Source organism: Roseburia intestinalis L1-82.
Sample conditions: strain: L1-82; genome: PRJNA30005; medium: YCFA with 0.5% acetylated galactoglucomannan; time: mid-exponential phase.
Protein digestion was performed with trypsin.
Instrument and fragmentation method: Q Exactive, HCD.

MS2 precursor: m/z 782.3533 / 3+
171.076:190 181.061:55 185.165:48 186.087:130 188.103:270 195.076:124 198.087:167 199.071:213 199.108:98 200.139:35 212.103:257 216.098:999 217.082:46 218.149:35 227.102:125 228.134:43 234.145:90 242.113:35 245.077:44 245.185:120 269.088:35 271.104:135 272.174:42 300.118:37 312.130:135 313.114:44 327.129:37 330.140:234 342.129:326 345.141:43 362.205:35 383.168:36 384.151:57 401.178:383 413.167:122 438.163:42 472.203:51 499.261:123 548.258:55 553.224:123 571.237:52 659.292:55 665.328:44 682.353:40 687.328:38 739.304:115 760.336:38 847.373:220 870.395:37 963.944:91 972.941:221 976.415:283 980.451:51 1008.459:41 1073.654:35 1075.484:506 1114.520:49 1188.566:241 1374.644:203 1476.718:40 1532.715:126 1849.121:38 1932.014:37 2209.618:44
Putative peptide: NTNAPEDAGTWIVESTC(cam)HQSK - 99%
Mods: carbamidomethylation on C17; Chemical formula: C97H149N29O37S; Calculated mass: 2344.0390 Da; Error: -0.4 ppm; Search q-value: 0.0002; Measured neutral mass: 2344.038 Da; Residues whose order the peaks leave open: N1-T2, P5-A8, G9-T10, S20-K21
Peak identities: 186.087 NA internal, 188.103 a2, 198.087 b2-H2O, 199.071 b2-NH3, 199.108 PE-CO internal, 216.098 b2, 217.082 ES internal, 227.102 PE internal, 234.145 y2, 245.077 ED internal, 312.130 b3-H2O, 313.114 b3-NH3, 330.140 b3, 342.129 PED internal, 345.141 DAGT internal, 362.205 y3, 383.168 b4-H2O, 384.151 b4-NH3, 401.178 b4, 413.167 APED internal, 499.261 y4, 571.237 PEDAGT internal, 659.292 y5, 760.336 y6, 847.373 y7, 963.944 y17-H2O(2+), 972.941 y17(2+), 976.415 y8, 1008.459 y18(2+), 1075.484 y9, 1188.566 y10, 1374.644 y11, 1532.715 y13